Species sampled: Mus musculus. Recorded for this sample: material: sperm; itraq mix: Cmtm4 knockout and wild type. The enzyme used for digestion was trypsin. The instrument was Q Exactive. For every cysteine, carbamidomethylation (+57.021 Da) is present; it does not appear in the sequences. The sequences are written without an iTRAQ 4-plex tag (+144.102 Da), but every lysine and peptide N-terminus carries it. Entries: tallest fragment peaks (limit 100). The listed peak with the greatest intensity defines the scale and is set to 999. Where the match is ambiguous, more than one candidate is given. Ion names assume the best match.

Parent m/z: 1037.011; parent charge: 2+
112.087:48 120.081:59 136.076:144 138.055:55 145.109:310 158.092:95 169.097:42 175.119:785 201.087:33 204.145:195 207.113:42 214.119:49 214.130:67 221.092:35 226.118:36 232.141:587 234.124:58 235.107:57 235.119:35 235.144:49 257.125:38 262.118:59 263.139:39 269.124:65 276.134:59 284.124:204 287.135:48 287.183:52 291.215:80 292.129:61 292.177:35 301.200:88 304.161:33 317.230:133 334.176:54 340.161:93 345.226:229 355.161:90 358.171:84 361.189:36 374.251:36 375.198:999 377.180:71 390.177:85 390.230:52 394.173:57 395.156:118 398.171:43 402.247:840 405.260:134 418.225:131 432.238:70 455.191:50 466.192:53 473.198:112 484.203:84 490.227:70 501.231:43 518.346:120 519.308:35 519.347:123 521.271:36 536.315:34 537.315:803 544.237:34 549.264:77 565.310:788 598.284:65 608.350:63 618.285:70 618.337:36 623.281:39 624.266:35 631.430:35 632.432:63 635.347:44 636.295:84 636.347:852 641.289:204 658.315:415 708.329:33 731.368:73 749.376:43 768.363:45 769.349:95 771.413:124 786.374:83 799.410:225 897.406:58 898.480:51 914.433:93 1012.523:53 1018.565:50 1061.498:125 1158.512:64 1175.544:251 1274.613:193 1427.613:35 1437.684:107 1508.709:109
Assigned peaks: 175.119 is y1 +R | 304.161 is y2 +E | 375.198 is y3 +A | 490.227 is y4 +D | 658.315 is y6 +PA | 786.374 is y7 +Q | 914.433 is y8 +Q | 1061.498 is y9 +F | 1175.544 is y10 +N | 1274.613 is y11 +V | 1437.684 is y12 +Y | 1508.709 is y13 +A | 232.141 is b1 +S | 345.226 is b2 +L | 402.247 is b3 +G | 565.310 is b4 +Y | 636.347 is b5 +A | 799.410 is b6 +Y | 898.480 is b7 +V | 1012.523 is b8 +N | 158.092 is y1-NH3 | 287.135 is y2-NH3 | 358.171 is y3-NH3 | 473.198 is y4-NH3 | 544.237 is y5-NH3 | 641.289 is y6-NH3 | 768.363 is y7-H2O | 769.349 is y7-NH3 | 897.406 is y8-NH3 | 1158.512 is y10-NH3 | 618.337 is b5-H2O | 204.145 is a1 | 317.230 is a2 | 374.251 is a3 | 537.315 is a4 | 608.350 is a5 | 771.413 is a6 | 169.097 is int PA | 201.087 is int AE | 207.113 is int YA-CO | 214.119 is int VN | 221.092 is int GY | 226.118 is int QP | 234.124 is int NF-CO | 235.107 is int YA | 235.144 is int YV-CO | 257.125 is int QQ | 262.118 is int NF | 263.139 is int YV | 276.134 is int FQ | 284.124 is int PAD | 292.129 is int GYA | 334.176 is int LGY | 355.161 is int PADA | 361.189 is int VNF | 377.180 is int YVN | 390.177 is int NFQ | 398.171 is int YAY | 455.191 is int GYAY | 484.203 is int PADAE | 112.087 is R-NH3 immonium | 120.081 is F immonium | 136.076 is Y immonium | 145.109 is cleaved tag
Possible identities: {"SLGYAYVNFQQPADAER": 0.99}
Modified residues: only the fixed ones
Elemental formula: C90[13C]3H137N24[15N]O29
Calculated mass: 2072.0085 Da
Bond coverage: 15 of 16
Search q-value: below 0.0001
Neutral mass: 2072.007 Da
Order taken from the database: P12-A13